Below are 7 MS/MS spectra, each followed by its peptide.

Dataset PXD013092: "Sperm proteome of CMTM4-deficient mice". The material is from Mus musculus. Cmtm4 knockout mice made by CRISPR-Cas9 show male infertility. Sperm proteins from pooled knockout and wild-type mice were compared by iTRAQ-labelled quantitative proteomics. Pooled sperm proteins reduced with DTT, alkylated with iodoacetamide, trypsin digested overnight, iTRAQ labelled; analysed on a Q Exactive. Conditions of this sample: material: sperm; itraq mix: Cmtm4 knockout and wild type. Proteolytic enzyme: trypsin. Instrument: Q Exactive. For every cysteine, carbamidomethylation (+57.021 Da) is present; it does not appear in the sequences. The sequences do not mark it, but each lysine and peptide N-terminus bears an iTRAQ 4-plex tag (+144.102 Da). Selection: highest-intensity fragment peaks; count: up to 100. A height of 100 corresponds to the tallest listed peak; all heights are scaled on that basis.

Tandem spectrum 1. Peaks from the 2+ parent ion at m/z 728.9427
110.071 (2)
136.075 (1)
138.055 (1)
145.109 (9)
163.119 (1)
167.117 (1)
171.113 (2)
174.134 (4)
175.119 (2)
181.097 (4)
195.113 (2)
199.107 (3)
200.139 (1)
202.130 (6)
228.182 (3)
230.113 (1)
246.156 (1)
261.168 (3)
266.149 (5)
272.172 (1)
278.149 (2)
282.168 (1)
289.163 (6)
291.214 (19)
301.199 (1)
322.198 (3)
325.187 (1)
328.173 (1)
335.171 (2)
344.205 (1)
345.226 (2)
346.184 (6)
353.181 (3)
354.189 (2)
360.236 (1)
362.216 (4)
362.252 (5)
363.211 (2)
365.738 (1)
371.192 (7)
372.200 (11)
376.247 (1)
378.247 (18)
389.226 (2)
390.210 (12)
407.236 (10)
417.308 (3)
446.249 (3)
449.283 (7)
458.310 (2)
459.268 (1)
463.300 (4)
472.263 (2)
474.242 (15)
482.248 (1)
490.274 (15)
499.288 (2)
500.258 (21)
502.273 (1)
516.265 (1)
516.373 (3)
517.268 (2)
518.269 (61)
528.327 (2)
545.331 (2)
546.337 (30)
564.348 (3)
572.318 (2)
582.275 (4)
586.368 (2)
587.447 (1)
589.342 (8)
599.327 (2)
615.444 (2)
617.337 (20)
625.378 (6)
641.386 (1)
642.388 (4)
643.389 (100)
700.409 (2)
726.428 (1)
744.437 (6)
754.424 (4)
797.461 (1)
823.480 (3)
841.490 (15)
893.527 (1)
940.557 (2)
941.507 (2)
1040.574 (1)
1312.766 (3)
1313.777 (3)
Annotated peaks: {"y(1)": 291.214, "y(2)": 362.252, "y(3)": 463.300, "y(4)": 564.348, "y(7)": 941.507, "y(8)": 1040.574, "b(1)": 417.308, "b(2)": 516.373, "b(3)": 615.444, "b(4)(2+)": 365.738, "b(5)": 893.527, "y(2)-NH3": 345.226, "y(4)-H2O": 546.337, "a(3)": 587.447, "immonium Y": 136.075, "cleaved tag": 145.109}
Proposed sequence: KVVDYTTAK
Confidence: probable
Close rivals: none close
Modified residues: only the fixed ones
Chemical formula: C58[13C]9H113N14[15N]3O18
Theoretical neutral mass: 1455.8662 Da
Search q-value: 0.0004

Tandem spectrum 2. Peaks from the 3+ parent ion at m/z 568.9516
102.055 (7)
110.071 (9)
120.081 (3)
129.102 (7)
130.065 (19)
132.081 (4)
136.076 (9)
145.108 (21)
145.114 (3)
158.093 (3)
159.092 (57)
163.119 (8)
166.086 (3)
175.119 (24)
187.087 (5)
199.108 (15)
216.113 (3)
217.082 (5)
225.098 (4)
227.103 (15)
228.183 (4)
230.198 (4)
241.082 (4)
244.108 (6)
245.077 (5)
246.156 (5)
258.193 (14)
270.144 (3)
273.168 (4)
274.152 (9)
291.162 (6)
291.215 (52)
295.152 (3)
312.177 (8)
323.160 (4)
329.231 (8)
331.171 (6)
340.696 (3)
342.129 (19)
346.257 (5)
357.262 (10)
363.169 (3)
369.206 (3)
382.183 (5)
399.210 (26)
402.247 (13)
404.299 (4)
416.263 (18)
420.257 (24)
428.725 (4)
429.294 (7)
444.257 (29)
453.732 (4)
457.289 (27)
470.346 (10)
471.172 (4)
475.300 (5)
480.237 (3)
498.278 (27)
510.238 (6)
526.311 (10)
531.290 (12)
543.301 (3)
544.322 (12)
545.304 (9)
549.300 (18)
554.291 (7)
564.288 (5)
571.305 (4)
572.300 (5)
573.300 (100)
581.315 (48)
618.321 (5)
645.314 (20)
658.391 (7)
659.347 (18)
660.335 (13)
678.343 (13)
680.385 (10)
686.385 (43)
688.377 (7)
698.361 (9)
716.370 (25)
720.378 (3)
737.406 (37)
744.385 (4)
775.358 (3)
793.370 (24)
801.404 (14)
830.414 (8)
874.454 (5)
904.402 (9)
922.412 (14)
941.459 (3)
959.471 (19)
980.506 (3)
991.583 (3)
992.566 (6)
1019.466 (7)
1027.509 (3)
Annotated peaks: {"y(1)": 291.215, "y(2)": 420.257, "y(3)": 549.300, "y(4)": 678.343, "y(5)": 793.370, "y(6)": 922.412, "y(7)": 1019.466, "y(7)(2+)": 510.238, "b(1)": 274.152, "b(2)": 331.171, "b(3)": 444.257, "b(4)": 573.300, "b(5)": 686.385, "b(8)": 1027.509, "y(2)-H2O": 402.247, "y(3)-H2O": 531.290, "y(4)-H2O": 660.335, "y(5)-H2O": 775.358, "y(6)-H2O": 904.402, "a(1)": 246.156, "a(3)": 416.263, "a(4)": 545.304, "a(5)": 658.391, "int PED": 342.129, "int PEDE": 471.172, "immonium E": 102.055, "cleaved tag": 145.108}
Proposed sequence: EGLELPEDEEEK
Confidence: secure
Close rivals: none close
Modified residues: only the fixed ones
Chemical formula: C67[13C]6H117N15[15N]2O29
Theoretical neutral mass: 1703.8345 Da
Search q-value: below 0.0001

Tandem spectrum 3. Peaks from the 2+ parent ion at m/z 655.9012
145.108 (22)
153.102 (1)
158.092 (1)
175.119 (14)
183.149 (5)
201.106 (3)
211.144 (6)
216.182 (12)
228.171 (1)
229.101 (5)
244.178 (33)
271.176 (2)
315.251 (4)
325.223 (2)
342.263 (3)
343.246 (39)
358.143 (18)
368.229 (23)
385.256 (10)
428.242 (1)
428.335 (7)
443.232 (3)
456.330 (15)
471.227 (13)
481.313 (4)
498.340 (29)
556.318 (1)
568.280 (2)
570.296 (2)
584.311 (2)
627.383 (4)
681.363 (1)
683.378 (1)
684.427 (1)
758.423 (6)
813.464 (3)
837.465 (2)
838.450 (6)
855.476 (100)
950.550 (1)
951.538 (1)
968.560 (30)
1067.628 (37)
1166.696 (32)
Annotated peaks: {"y(1)": 175.119, "y(3)": 385.256, "y(4)": 498.340, "y(5)": 627.383, "y(6)": 758.423, "y(7)": 855.476, "y(7)(2+)": 428.242, "y(8)": 968.560, "y(9)": 1067.628, "b(1)": 244.178, "b(2)": 343.246, "b(3)": 456.330, "b(5)": 684.427, "b(6)": 813.464, "y(1)-NH3": 158.092, "y(2)-NH3": 271.176, "y(3)-NH3": 368.229, "y(4)-NH3": 481.313, "y(7)-H2O": 837.465, "y(7)-NH3": 838.450, "y(8)-H2O": 950.550, "y(8)-NH3": 951.538, "a(1)": 216.182, "a(2)": 315.251, "a(3)": 428.335, "int LP-CO": 183.149, "int PM-CO": 201.106, "int LP": 211.144, "int PM": 229.101, "int PME": 358.143, "int LPME": 471.227, "int PMELP": 568.280, "int PMELPI": 681.363, "cleaved tag": 145.108}
Proposed sequence: VVLPMELPIR
Confidence: secure
Close rivals: none close
Modified residues: only the fixed ones
Chemical formula: C58[13C]3H107N14[15N]O14S
Theoretical neutral mass: 1309.7914 Da
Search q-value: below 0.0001

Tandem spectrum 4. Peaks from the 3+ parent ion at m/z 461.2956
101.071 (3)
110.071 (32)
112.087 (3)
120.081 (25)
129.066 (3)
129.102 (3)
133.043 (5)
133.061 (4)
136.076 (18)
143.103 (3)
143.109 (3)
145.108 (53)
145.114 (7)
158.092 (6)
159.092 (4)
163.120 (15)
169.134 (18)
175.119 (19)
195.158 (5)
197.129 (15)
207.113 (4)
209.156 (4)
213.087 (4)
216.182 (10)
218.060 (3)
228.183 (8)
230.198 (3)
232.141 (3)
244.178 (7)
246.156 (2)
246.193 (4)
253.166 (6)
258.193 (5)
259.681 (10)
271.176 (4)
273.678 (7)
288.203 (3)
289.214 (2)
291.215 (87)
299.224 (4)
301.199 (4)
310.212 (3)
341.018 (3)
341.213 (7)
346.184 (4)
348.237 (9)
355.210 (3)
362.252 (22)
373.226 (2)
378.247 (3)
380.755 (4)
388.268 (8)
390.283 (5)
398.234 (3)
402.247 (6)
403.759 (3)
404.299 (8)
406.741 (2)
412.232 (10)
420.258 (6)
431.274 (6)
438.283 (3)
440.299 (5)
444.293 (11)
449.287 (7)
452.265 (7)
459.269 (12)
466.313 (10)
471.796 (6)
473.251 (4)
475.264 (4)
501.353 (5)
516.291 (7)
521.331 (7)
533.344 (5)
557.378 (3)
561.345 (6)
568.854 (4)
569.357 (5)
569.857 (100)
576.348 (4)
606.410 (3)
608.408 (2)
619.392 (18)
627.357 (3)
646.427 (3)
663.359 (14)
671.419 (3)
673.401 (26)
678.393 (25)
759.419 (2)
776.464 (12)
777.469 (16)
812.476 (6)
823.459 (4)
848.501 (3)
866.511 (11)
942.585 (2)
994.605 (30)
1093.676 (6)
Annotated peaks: {"y(1)": 291.215, "y(2)": 362.252, "y(4)": 576.348, "y(5)": 673.401, "y(7)": 942.585, "y(7)(2+)": 471.796, "y(8)(2+)": 521.331, "y(9)(2+)": 569.857, "b(1)": 244.178, "b(3)": 440.299, "y(3)-NH3": 444.293, "y(6)-NH3": 812.476, "y(6)-NH3(2+)": 406.741, "y(9)-NH3(2+)": 561.345, "a(1)": 216.182, "int PVI": 310.212, "int PVIR": 466.313, "int PVIRPD": 678.393, "immonium R-NH3": 112.087, "cleaved tag": 145.108}
Proposed sequence: VPVIRPDVAK
Confidence: secure
Close rivals: none close
Modified residues: only the fixed ones
Chemical formula: C58[13C]6H112N16[15N]2O15
Theoretical neutral mass: 1380.8697 Da
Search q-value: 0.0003

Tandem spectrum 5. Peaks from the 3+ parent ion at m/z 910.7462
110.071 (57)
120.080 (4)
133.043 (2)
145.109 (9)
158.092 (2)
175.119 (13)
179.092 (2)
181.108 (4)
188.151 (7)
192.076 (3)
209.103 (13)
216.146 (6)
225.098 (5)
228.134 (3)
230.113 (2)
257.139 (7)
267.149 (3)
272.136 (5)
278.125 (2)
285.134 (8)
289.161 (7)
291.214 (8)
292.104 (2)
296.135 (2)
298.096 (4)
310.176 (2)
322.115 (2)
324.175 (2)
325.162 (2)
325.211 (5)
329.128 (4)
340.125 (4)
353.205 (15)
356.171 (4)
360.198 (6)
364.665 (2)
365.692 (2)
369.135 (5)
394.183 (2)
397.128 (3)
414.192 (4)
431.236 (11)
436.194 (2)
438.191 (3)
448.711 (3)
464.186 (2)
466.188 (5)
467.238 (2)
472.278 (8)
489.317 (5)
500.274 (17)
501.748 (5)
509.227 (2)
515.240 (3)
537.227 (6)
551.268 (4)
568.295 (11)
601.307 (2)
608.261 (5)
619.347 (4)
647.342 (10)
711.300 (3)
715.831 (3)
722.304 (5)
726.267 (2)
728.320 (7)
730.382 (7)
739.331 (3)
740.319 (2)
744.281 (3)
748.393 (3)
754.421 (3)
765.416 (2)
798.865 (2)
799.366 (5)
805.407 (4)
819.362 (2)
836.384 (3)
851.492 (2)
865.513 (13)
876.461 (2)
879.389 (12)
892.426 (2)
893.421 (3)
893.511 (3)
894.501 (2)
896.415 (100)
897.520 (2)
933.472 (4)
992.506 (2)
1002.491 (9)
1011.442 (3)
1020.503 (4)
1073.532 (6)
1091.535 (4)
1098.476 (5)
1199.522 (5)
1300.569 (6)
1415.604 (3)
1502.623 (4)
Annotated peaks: {"y(1)": 175.119, "y(2)": 289.161, "y(3)": 360.198, "y(4)": 431.236, "y(5)": 568.295, "y(6)": 728.320, "y(6)(2+)": 364.665, "y(7)": 799.366, "y(8)": 896.415, "y(8)(2+)": 448.711, "y(9)": 1011.442, "y(10)": 1098.476, "y(11)": 1199.522, "y(12)": 1300.569, "y(13)": 1415.604, "y(14)": 1502.623, "b(1)": 216.146, "b(2)": 353.205, "b(3)": 500.274, "b(4)": 647.342, "b(4)(2+)": 324.175, "b(5)": 748.393, "b(7)": 933.472, "b(7)(2+)": 467.238, "b(8)": 1020.503, "b(9)": 1091.535, "b(12)(2+)": 715.831, "y(1)-NH3": 158.092, "y(2)-NH3": 272.136, "y(5)-NH3": 551.268, "y(6)-NH3": 711.300, "y(8)-NH3": 879.389, "b(5)-H2O": 730.382, "b(5)-H2O(2+)": 365.692, "b(8)-H2O": 1002.491, "b(8)-H2O(2+)": 501.748, "b(9)-H2O": 1073.532, "a(1)": 188.151, "a(2)": 325.211, "a(3)": 472.278, "a(4)": 619.347, "a(8)": 992.506, "int AH-CO": 181.108, "int AH": 209.103, "int HS": 225.098, "int TQ": 230.113, "int HF-CO": 257.139, "int SAH-H2O": 278.125, "int HF": 285.134, "int SAH": 296.135, "int CH": 298.096, "int HSD-H2O": 322.115, "int PAC": 329.128, "int HSD": 340.125, "int ACH": 369.135, "int HAAN": 394.183, "int PACH": 466.188, "int PACHA": 537.227, "int PACHAA": 608.261, "immonium H": 110.071, "immonium F": 120.080, "immonium C(cam)": 133.043, "cleaved tag": 145.109}
Proposed sequence: AHFFTQGSAHSDTTSDPACHAANR
Confidence: secure
Close rivals: none close
Modified residues: only the fixed ones
Chemical formula: C111[13C]3H168N37[15N]O39S
Theoretical neutral mass: 2729.2123 Da
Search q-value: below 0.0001

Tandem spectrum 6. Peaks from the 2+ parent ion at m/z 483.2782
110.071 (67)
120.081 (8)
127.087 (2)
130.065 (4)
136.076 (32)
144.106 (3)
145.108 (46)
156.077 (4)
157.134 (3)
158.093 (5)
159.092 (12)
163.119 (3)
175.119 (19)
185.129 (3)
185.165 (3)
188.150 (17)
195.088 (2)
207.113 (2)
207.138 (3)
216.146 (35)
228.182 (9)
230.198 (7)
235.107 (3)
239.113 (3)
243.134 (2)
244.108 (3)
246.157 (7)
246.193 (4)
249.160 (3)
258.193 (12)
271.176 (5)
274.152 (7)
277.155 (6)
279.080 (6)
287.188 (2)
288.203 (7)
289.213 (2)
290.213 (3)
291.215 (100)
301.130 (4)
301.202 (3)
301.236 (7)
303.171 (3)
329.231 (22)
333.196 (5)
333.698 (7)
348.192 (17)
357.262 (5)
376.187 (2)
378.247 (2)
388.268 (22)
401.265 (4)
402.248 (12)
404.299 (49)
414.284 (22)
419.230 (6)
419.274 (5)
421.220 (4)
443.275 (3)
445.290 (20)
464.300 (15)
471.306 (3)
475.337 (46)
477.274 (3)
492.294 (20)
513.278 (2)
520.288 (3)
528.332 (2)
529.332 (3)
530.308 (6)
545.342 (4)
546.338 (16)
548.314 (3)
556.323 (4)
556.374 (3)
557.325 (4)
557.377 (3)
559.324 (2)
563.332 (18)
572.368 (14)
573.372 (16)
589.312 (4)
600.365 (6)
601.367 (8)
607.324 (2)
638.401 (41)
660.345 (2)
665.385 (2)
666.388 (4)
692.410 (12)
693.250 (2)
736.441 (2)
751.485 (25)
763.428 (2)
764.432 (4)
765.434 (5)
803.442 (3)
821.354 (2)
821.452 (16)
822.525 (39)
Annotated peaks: {"y(1)": 175.119, "y(2)": 288.203, "y(5)": 545.342, "y(6)": 692.410, "b(1)": 274.152, "b(2)": 421.220, "b(3)": 520.288, "b(4)": 607.324, "y(1)-NH3": 158.093, "y(2)-NH3": 271.176, "b(4)-H2O": 589.312, "b(5)-H2O": 660.345, "a(1)": 246.157, "a(3)": 492.294, "immonium F": 120.081, "cleaved tag": 145.108}
Proposed sequence: EFVSALR
Confidence: probable
Close rivals: none close
Modified residues: only the fixed ones
Chemical formula: C41[13C]3H72N11[15N]O12
Theoretical neutral mass: 964.5464 Da
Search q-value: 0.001

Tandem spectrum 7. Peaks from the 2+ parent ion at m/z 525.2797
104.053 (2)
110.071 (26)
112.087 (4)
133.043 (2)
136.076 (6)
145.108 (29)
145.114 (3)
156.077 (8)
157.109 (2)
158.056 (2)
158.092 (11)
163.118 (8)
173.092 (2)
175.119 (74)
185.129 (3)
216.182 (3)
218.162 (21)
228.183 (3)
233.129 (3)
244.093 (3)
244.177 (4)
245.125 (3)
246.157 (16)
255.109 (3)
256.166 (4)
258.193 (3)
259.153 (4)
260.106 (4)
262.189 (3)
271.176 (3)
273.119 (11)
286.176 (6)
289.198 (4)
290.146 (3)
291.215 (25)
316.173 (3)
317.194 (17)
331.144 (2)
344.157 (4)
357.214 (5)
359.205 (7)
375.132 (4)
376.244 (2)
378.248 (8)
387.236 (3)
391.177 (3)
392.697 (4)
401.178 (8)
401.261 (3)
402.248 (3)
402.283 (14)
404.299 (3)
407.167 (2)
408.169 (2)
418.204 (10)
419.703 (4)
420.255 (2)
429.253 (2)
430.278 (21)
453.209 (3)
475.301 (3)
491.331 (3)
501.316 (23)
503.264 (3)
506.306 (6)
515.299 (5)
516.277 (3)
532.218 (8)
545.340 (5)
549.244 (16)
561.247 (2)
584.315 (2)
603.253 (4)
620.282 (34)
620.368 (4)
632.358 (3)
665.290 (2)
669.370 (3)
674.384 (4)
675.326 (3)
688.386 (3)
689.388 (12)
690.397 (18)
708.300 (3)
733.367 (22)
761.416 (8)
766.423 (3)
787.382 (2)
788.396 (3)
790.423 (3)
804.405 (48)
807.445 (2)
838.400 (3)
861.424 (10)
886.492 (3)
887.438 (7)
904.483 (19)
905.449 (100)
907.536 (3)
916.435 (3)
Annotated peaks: {"y(1)": 175.119, "y(2)": 290.146, "y(4)": 418.204, "y(5)": 549.244, "y(6)": 620.282, "y(7)": 733.367, "y(8)": 804.405, "b(1)": 246.157, "b(2)": 317.194, "b(3)": 430.278, "b(4)": 501.316, "b(5)": 632.358, "y(1)-H2O": 157.109, "y(1)-NH3": 158.092, "y(2)-NH3": 273.119, "y(3)-NH3": 344.157, "y(4)-NH3": 401.178, "y(5)-NH3": 532.218, "y(6)-NH3": 603.253, "y(8)-NH3": 787.382, "a(1)": 218.162, "a(2)": 289.198, "a(3)": 402.283, "precursor-H2O(2+)": 516.277, "int AL": 185.129, "int GAD": 244.093, "int ALA": 256.166, "int AMG": 260.106, "int AMGA": 331.144, "int MGAD": 375.132, "immonium M": 104.053, "immonium R-NH3": 112.087, "cleaved tag": 145.108}
Proposed sequence: TALAMGADR
Confidence: secure
Close rivals: none close
Modified residues: only the fixed ones
Chemical formula: C40[13C]3H76N13[15N]O14S
Theoretical neutral mass: 1048.5457 Da
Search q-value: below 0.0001